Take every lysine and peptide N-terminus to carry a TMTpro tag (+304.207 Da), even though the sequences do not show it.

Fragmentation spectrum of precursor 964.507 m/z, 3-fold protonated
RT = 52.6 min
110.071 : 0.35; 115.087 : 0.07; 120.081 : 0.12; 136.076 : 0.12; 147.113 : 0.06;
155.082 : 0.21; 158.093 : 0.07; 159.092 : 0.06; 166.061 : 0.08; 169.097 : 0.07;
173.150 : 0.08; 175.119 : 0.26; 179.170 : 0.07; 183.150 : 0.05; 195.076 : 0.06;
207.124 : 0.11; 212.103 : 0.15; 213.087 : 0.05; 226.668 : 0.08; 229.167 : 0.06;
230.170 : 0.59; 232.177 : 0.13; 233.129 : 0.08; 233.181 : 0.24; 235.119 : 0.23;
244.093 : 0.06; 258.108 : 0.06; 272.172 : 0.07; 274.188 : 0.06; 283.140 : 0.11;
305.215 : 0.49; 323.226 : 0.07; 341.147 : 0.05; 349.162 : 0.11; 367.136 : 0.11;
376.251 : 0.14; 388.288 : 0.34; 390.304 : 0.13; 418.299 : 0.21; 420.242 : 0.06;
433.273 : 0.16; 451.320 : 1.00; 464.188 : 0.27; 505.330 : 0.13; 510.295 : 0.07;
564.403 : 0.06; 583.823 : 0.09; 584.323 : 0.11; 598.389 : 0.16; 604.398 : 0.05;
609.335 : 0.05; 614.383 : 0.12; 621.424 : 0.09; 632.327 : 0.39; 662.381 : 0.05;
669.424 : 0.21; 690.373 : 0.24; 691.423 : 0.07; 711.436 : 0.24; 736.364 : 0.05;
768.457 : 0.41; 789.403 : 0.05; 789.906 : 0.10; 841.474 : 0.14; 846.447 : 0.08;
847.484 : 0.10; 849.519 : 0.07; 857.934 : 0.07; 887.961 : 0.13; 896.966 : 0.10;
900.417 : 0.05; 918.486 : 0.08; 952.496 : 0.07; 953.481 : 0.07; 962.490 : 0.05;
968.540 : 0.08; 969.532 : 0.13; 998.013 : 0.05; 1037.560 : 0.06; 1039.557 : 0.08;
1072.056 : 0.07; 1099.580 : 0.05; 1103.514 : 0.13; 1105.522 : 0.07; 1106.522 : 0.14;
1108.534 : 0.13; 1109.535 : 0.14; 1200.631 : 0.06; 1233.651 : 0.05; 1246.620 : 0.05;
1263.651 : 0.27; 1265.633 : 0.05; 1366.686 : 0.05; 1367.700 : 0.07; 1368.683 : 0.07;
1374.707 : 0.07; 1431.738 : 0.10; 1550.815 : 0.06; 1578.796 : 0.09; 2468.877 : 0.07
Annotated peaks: 136.076 -> Imm-Y, 258.108 -> int AEG, 305.215 -> tag ion, 390.304 -> a1, 418.299 -> b1, 451.320 -> y1, 505.330 -> b2, 510.295 -> b7^2, 604.398 -> b3, 614.383 -> y2, 632.327 -> b9^2, 711.436 -> y3, 768.457 -> y4, 789.906 -> b12^2, 846.447 -> b13^2, 887.961 -> b14-H2O^2, 896.966 -> b14^2, 953.481 -> b15-H2O^2, 962.490 -> b15^2, 968.540 -> y6, 998.013 -> b16^2, 1099.580 -> y7, 1200.631 -> y8, 1246.620 -> b9-NH3, 1263.651 -> b9, 1431.738 -> b11-H2O, 1578.796 -> b12
Candidates:
  LSVSGRDEN[+0.9840]SVELTMAEGPYK | confident, 98%
Molecular formula: C112[13C]14H205N27[15N]4O43S; Matched intensity: 37%; Backbone bonds with an ion: 14 of 20; Protein: Neutral alpha-glucosidase AB (GANAB, Q14697); Location: 128-148; Taxon: Homo sapiens; Measured neutral mass: 2890.499 Da; Order not fixed by the main ion series: S4-D7, E8-N9, S10-E12

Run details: Derived from Homo sapiens. The sample: strain: LNCaP; material: nuclear lysate. Digestion: trypsin. Instrument used: Orbitrap Exploris 480. Fragmentation used: HCD.